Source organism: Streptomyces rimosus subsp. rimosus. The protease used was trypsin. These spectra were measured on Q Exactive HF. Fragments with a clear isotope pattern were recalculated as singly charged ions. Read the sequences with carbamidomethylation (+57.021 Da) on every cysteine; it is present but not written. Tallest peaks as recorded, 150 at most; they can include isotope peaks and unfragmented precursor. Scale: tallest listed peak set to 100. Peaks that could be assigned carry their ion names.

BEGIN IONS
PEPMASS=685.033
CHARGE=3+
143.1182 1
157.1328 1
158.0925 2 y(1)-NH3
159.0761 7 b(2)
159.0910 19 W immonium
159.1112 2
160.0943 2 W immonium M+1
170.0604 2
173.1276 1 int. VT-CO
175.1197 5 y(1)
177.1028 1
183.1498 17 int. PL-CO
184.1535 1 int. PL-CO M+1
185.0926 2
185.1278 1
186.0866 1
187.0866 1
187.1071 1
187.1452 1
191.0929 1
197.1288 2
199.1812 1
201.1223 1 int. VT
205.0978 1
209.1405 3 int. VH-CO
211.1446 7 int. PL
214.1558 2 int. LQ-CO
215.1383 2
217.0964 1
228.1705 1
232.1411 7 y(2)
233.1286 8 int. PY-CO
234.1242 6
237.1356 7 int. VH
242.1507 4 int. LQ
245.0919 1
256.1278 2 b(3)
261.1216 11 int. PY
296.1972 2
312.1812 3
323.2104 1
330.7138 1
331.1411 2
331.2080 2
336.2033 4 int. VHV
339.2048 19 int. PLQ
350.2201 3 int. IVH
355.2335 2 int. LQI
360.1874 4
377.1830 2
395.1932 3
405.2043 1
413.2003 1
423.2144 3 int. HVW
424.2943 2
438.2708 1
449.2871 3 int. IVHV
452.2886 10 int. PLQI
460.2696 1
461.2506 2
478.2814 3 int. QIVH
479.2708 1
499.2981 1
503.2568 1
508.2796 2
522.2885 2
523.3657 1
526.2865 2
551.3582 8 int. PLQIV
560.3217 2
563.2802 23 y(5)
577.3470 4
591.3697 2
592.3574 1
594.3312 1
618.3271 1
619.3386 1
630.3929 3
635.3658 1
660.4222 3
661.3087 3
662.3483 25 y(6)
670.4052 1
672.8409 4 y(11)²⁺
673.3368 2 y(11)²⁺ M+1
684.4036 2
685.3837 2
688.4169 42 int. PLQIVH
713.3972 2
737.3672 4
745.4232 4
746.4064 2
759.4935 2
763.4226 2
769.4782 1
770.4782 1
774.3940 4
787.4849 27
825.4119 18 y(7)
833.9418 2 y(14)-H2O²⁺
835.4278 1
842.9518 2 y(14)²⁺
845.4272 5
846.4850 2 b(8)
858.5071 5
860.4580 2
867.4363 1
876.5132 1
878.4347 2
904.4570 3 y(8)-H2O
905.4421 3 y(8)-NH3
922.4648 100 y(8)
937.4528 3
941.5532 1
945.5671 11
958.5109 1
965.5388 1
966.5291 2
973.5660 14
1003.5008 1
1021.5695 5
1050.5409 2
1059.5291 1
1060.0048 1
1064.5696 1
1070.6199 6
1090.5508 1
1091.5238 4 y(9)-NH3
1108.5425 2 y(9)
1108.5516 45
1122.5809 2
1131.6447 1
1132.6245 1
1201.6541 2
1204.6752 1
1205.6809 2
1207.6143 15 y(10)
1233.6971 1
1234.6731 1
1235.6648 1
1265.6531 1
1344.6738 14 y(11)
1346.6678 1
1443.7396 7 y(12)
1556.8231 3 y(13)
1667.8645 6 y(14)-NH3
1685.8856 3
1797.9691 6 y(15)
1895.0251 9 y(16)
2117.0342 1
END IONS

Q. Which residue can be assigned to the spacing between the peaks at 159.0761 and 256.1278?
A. The gap is 97.0517, which matches proline (P), residue mass 97.0528.

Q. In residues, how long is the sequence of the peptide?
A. It has 18 residues.

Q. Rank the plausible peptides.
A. SAPLQIVHVWPYVTTEGR
Probability: 99%